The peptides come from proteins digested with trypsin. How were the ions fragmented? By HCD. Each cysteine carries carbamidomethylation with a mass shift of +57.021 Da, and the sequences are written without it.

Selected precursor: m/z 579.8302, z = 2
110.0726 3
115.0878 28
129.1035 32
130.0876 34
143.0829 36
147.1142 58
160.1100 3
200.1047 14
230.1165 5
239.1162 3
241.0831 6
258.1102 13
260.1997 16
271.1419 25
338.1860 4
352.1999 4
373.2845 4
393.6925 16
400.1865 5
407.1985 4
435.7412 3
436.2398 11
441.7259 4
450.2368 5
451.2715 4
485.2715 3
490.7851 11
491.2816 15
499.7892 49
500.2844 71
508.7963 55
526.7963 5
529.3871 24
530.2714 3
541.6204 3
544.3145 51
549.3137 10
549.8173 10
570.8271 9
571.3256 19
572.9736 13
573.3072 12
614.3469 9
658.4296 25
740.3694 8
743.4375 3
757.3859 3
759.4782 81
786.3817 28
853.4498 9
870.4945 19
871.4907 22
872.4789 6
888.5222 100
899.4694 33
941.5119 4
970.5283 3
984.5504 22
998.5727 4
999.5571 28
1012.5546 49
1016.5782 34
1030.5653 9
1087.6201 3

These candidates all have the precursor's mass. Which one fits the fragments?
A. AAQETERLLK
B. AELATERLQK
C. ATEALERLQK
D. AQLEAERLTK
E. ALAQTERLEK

AAQETERLLK, option A.

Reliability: 99%
Fragment matches: 115.0878 (a(2)+), 129.1035 (y(1)-H2O+), 130.0876 (y(1)-NH3+), 143.0829 (b(2)+), 147.1142 (y(1)+), 200.1047 (int AQ), 230.1165 (int QE-CO), 258.1102 (int QE), 260.1997 (y(2)+), 271.1419 (b(3)+), 373.2845 (y(3)+), 393.6925 (b(7)++), 400.1865 (b(4)+), 441.7259 (b(8)-NH3++), 450.2368 (b(8)++), 499.7892 (y(8)-H2O++), 500.2844 (y(8)-NH3++), 508.7963 (y(8)++), 529.3871 (y(4)+), 544.3145 (y(9)++), 570.8271 (parent-H2O++), 571.3256 (parent-NH3++), 658.4296 (y(5)+), 759.4782 (y(6)+), 786.3817 (b(7)+), 871.4907 (y(7)-NH3+), 888.5222 (y(7)+), 899.4694 (b(8)+), 984.5504 (a(9)+), 998.5727 (y(8)-H2O+), 999.5571 (y(8)-NH3+), 1012.5546 (b(9)+), 1016.5782 (y(8)+), 1087.6201 (y(9)+)